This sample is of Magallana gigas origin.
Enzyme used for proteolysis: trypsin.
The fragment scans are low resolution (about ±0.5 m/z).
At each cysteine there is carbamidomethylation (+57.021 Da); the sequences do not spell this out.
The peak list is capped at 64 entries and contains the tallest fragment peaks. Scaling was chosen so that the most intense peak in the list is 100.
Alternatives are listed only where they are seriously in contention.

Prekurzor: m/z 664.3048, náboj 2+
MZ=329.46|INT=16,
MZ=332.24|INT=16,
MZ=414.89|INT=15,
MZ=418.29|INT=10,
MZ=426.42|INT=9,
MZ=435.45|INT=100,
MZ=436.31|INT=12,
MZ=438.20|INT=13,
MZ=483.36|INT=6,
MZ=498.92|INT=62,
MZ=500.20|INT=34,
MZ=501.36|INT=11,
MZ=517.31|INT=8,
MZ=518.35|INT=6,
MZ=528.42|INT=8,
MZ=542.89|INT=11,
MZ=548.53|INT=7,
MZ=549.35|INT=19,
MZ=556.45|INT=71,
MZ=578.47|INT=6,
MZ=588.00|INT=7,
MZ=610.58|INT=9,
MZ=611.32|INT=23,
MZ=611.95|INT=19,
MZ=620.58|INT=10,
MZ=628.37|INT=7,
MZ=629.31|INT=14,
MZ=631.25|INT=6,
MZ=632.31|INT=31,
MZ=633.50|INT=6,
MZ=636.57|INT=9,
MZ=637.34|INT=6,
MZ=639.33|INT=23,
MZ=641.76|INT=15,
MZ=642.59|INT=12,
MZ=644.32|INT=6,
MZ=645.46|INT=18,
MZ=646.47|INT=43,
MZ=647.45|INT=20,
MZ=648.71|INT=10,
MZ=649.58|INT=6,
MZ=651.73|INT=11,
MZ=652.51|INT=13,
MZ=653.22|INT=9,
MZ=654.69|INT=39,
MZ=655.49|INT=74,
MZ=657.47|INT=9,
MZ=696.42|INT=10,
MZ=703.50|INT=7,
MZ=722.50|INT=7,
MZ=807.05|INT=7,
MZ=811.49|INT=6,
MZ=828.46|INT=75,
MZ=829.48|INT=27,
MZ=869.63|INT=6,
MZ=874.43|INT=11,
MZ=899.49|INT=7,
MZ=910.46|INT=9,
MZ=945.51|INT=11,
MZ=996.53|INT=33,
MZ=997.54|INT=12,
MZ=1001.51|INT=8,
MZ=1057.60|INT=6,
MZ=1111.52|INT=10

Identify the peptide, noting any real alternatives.
SEDPAPVDVENR
Posterior probability: 0.90

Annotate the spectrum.
b3 = 332.24, y7(2+) = 414.89, y3 = 418.29, y9(2+) = 498.92, b5 = 500.20, b5 M+1 = 501.36, y4 = 517.31, y10(2+) = 556.45, y5 = 632.31, y5 M+1 = 633.50, p-H2O(2+) = 655.49, b7 = 696.42, y7 = 828.46, y7 M+1 = 829.48, y8 = 899.49, b9 = 910.46, y9 = 996.53, y9 M+1 = 997.54, y10 = 1111.52

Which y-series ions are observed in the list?
y3, y4, y5, y7, y8, y9 and y10.

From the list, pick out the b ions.
b3, b5, b7 and b9.